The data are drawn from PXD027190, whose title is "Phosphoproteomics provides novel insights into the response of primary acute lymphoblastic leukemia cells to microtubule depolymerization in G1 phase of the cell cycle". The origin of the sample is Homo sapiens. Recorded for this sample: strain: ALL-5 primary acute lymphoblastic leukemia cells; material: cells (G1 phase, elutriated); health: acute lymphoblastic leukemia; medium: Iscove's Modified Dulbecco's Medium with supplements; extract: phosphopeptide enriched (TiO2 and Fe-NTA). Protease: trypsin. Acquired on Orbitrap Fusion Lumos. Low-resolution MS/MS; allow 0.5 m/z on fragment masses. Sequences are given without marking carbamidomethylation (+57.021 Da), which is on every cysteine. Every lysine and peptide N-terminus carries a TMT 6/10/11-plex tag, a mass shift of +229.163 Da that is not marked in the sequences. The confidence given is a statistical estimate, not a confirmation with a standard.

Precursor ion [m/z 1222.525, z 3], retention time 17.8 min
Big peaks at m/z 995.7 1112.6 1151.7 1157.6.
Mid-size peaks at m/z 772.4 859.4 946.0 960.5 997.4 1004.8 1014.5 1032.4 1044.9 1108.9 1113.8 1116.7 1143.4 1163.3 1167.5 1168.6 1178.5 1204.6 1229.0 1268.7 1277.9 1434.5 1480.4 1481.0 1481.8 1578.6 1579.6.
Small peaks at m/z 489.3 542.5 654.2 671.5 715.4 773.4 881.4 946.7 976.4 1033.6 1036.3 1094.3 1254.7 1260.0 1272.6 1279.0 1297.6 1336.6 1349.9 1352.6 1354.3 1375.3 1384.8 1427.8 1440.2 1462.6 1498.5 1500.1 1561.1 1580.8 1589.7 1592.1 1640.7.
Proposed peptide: RSS(ph)EEVDGQHPAQEEVPES(ph)PQTSGPEAENR - 40% / RS(ph)SEEVDGQHPAQEEVPES(ph)PQTSGPEAENR - 40% / RSS(ph)EEVDGQHPAQEEVPESPQT(ph)SGPEAENR - 5% / RS(ph)SEEVDGQHPAQEEVPESPQT(ph)SGPEAENR - 5%
Positional isomers that this scan does not fully resolve.
Source protein: CapZ-interacting protein (RCSD1, Q6JBY9) | Residues: 266-295 | Organism: Homo sapiens | Precursor neutral mass: 3664.553 Da
Identified fragments for the leading candidate: 489.3 = y4 | 715.4 = y6 | 772.4 = y7 | 859.4 = y8 | 960.5 = y9 | 1352.6 = y12 | 1481.8 = y13 | 1578.6 = y14 | 1116.7 = y20 2+ | 1277.9 = y23 2+ | 1384.8 = y25 2+ | 997.4 = b6 | 1112.6 = b7 | 1297.6 = b9 | 1044.9 = b16 2+ | 1157.6 = b18 2+ | 1167.5 = y11-H2O | 1168.6 = y11-NH3 | 1254.7 = y12-H3PO4 | 1229.0 = y23-H3PO4 2+ | 542.5 = b3-H3PO4 | 671.5 = b4-H3PO4 | 1014.5 = b7-H3PO4 | 1151.7 = b8-H2O | 1336.6 = b10-H3PO4 | 946.0 = b15-H3PO4 2+ | 1108.9 = b18-H3PO4 2+ | 773.4 = y7 isotope